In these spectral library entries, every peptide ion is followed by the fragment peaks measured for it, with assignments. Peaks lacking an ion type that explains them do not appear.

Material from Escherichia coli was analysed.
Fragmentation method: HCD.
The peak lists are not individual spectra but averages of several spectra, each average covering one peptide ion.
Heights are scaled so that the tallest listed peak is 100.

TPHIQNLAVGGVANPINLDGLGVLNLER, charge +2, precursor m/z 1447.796
223.156 17 internal-HI-CO
251.151 25 internal-HI
304.161 7 y2
318.156 15 b3-H2O
336.167 28 b3
379.208 9 internal-HIQ
449.251 21 b4
493.252 9 internal-HIQN
531.290 13 y4
577.310 13 b5
644.374 16 y5
691.353 13 b6
776.443 28 a7
786.427 7 b7-H2O
787.416 8 b7-NH3
800.464 20 y7
804.437 26 b7
858.455 7 b8-NH3
875.475 31 b8
957.525 7 b9-NH3
970.569 100 y9
974.544 40 b9
1031.563 9 b10
1060.593 8 a11
1085.596 17 y10
1088.588 7 b11
1187.656 12 b12
1198.686 10 y11
1258.693 10 b13
1312.725 17 y12
1340.241 11 y26-NH3 2+
1340.736 25 y26-NH3 2+ M+1
1372.740 14 b14
1373.737 15 b14 M+1
1439.291 33 prec-NH3 2+
1522.864 40 y14
1523.861 43 y14 M+1
1636.909 15 y15
1637.908 19 y15 M+1
1707.944 19 y16
1708.944 24 y16 M+1
1864.043 10 y18
1865.024 14 y18 M+1
2020.128 14 y20
2021.126 27 y20 M+1
2091.162 14 y21
2092.162 31 y21 M+1
Assignment confidence: 0.99

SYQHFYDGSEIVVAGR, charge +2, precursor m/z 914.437
120.081 14 immonium F
129.066 4 internal-AG
136.076 19 immonium Y
158.092 6 y1-NH3
175.119 30 y1
223.108 40 a2
232.141 15 y2
238.129 6 internal-QH-CO
251.103 18 b2
257.140 17 internal-HF-CO
266.123 9 internal-QH
283.143 14 internal-FY-CO
285.133 32 internal-HF
292.129 8 internal-YQ
303.178 33 y3
311.137 10 internal-FY
379.161 15 b3
402.247 25 y4
488.226 41 a4
498.208 5 b4-H2O
501.315 17 y5
516.220 62 b4
563.221 8 internal-HFYD
614.399 15 y6
635.296 27 a5
663.287 40 b5
725.361 43 y13 2+
780.388 15 y14-H2O 2+
780.881 19 y14-NH3 2+
826.348 11 b6
830.468 8 y8
887.497 69 y9
905.429 9 prec-H2O 2+
905.922 12 prec-NH3 2+
941.383 12 b7
1002.523 47 y10
1165.587 100 y11
1214.470 5 b10
1312.656 81 y12
1449.714 26 y13
Assignment confidence: 0.99

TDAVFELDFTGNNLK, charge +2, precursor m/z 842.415
120.081 20 immonium F
129.102 7 y1-H2O
130.086 4 y1-NH3
143.118 9 internal-AV-CO
147.113 8 y1
159.077 2 internal-TG
171.113 5 internal-AV
187.071 3 internal-DA
189.087 7 a2
217.082 62 b2
219.149 4 internal-VF-CO
247.144 4 internal-VF
249.123 6 internal-FT
260.124 4 a3
260.197 3 y2
270.108 5 b3-H2O
277.118 12 internal-FE
286.139 6 internal-DAV
288.119 100 b3
359.192 15 a4
364.150 3 internal-DFT
369.177 3 b4-H2O
374.240 5 y3
387.188 15 b4
390.202 2 internal-FEL
447.223 1 internal-AVFE
488.284 4 y4
516.242 3 b5-H2O
528.278 2 y5-NH3
545.304 15 y5
629.323 3 y6-NH3
645.287 2 b6-H2O
646.352 14 y6
793.420 17 y7
891.415 3 b8
908.447 24 y8
1021.531 22 y9
1132.562 3 y10-H2O
1133.550 3 y10-NH3
1150.573 19 y10
1280.617 4 y11-NH3
1297.642 32 y11
1396.708 3 y12
Assignment confidence: 0.99